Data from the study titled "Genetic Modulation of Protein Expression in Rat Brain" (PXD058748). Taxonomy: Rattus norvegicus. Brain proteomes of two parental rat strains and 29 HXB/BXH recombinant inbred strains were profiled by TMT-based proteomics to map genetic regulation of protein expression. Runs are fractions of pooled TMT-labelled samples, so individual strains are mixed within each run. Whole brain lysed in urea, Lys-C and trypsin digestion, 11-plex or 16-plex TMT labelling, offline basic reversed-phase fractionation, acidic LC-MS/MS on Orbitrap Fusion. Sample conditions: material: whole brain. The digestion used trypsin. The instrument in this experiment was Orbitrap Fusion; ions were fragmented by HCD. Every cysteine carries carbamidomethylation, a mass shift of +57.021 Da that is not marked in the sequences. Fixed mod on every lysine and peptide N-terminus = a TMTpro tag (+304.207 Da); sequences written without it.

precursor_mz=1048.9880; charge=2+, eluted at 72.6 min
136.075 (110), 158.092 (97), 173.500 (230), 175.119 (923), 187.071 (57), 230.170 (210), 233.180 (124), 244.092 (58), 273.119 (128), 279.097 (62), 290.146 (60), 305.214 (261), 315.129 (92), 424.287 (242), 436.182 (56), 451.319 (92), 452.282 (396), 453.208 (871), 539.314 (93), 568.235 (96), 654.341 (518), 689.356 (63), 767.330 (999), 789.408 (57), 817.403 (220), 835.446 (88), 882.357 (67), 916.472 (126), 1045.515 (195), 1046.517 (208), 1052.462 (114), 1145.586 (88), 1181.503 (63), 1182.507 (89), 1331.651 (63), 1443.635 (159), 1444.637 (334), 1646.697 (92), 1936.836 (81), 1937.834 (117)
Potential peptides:
  FSDYVEVADAQDYDR - 0.99
PTMs: only the fixed ones
Molecular formula: C86[13C]7H134N20[15N]2O33
Monoisotopic mass: 2095.9659 Da
Mass error: -2.1 ppm
Protein match: Phosphatase and actin regulator 1 (Phactr1, P62024)
Residues: 522-536
Taxon: Rattus norvegicus
Observed mass: 2095.961 Da
Assignments: 136.075 Imm-Y; 158.092 y1-NH3+; 175.119 y1+; 187.071 AD internal; 244.092 QD internal; 273.119 y2-NH3+; 279.097 DY internal; 290.146 y2+; 305.214 whole tag; 315.129 DAQ internal; 424.287 a1+; 436.182 y3-NH3+; 452.282 b1+; 453.208 y3+; 539.314 b2+; 568.235 y4+; 654.341 b3+; 767.330 y6+; 789.408 a4+; 817.403 b4+; 882.357 y7+; 916.472 b5+; 1045.515 b6+; 1046.517 b6+ iso1; 1052.462 y9+; 1181.503 y10+; 1182.507 y10+ iso1; 1443.635 y12+